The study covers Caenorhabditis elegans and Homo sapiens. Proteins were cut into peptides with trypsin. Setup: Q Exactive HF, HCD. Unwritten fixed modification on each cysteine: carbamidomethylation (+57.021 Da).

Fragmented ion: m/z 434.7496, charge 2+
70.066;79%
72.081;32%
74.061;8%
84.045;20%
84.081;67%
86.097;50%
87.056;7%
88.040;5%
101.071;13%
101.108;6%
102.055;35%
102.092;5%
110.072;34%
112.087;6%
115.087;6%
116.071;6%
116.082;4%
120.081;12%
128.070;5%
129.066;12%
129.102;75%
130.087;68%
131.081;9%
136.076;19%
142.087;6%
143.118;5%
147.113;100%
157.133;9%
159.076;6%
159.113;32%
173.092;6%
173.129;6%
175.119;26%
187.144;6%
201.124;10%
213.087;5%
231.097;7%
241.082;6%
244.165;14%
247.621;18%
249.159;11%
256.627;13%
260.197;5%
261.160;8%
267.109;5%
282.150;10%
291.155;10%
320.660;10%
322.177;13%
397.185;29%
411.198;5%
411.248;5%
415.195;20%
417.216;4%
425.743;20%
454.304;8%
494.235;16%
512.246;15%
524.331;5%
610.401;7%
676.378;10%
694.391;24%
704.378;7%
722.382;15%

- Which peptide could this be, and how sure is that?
  EERPPLK [95%]

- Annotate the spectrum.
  [(147.11, "y1"), (70.07, "imm P"), (129.10, "y1-H2O"), (130.09, "y1-NH3"), (84.08, "imm K-NH3"), (86.10, "imm L/I"), (102.06, "a1"), (397.19, "b3-H2O"), (694.39, "a6"), (84.05, "imm E-H2O"), (425.74, "parent-H2O^2+"), (415.20, "b3"), (247.62, "b4-H2O^2+"), (494.24, "b4-H2O"), (512.25, "b4"), (722.38, "b6"), (256.63, "b4^2+"), (454.30, "y4"), (704.38, "b6-H2O"), (231.10, "a2"), (610.40, "y5"), (112.09, "imm R-NH3"), (241.08, "b2-H2O"), (101.11, "imm K"), (260.20, "y2")]

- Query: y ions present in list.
  y1, y2, y4 and y5.

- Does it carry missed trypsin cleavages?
  It has none.